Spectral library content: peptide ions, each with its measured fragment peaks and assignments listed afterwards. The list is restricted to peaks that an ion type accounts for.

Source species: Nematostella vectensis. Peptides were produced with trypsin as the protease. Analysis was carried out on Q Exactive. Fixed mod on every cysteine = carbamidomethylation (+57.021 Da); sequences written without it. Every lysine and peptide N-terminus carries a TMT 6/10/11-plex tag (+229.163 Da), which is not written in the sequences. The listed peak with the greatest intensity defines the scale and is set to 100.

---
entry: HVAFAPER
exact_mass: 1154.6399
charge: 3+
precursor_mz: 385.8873
x: [367.227,120.080,401.212,175.118,466.295,537.332,339.232,619.316,230.169,472.249,384.186,690.353,191.117,438.300,227.101,304.160,199.107,219.112,684.399,455.222,509.337,158.092,110.071,656.404,287.133,112.087,383.202,141.101,169.096]
RelativeIntensity: [100,52,42,36,35,33,24,23,23,19,17,10,9,8,8,5,5,4,4,4,3,3,3,3,3,3,2,2,1]
ann: ["b1","Imm-F","y3","y1","b2","b3","a1","y5","cleaved tag","y4","y3-NH3","y6","AF-CO internal","a2","PE internal","y2","PE-CO internal","AF internal","b4","y4-NH3","a3","y1-NH3","Imm-H","a4","y2-NH3","Imm-R-NH3","y3-H2O","AP-CO internal","AP internal"]
Match confidence: almost certain, 99%

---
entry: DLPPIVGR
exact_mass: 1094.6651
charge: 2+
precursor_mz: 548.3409
x: [751.479,345.196,458.280,638.397,175.118,765.468,230.169,430.285,158.092,555.332,215.113,652.385,737.473,541.344,112.087,314.181,621.370,232.140,407.264,308.196,864.536,539.334,211.144,331.208]
RelativeIntensity: [100,99,81,71,65,46,43,27,24,23,19,19,17,14,13,12,12,11,11,10,8,7,7,6]
ann: ["y7","b1","b2","y6","y1","b5","cleaved tag","a2","y1-NH3","b3","y2-NH3","b4","a5","y5","Imm-R-NH3","y3-NH3","y6-NH3","y2","PPIV internal","LPP internal","b6","precursor-H2O(2+)","LP internal","y3"]
Match confidence: almost certain, 99%